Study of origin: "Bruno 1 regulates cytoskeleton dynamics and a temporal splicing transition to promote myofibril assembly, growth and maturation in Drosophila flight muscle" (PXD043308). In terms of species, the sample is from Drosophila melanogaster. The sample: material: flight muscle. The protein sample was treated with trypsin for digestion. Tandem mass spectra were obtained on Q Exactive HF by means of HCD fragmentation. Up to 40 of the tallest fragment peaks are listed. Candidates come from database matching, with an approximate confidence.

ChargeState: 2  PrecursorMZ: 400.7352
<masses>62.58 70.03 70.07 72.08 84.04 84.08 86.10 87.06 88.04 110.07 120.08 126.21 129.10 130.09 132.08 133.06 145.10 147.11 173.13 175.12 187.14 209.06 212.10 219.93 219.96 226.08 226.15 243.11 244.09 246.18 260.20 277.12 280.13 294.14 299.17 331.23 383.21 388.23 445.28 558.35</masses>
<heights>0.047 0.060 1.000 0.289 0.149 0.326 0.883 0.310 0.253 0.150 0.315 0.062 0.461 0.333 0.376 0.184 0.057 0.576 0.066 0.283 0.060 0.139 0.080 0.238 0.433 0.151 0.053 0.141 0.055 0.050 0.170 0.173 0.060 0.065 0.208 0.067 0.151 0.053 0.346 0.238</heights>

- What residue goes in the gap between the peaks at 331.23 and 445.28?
  It works out to 114.05, which fits asparagine (N) (residue mass 114.04).

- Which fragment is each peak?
  84.04 immonium Q-NH3
84.08 immonium K-NH3
86.10 immonium L/I
87.06 a1+
129.10 y1-H2O+
130.09 y1-NH3+
147.11 y1+
226.08 b2-NH3+
243.11 b2+
260.20 y2+
299.17 int(INA)
331.23 y3+
445.28 y4+

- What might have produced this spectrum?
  {"NQINALK": "high, 98%"}

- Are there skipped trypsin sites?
  The peptide contains none.

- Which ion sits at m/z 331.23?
  For m/z 331.23, the assignment is y3+: the last 3 residues (ALK), charge 1+.

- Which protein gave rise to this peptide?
  Short stop, isoform H (shot, A1Z9J3), residues 4981 to 4987.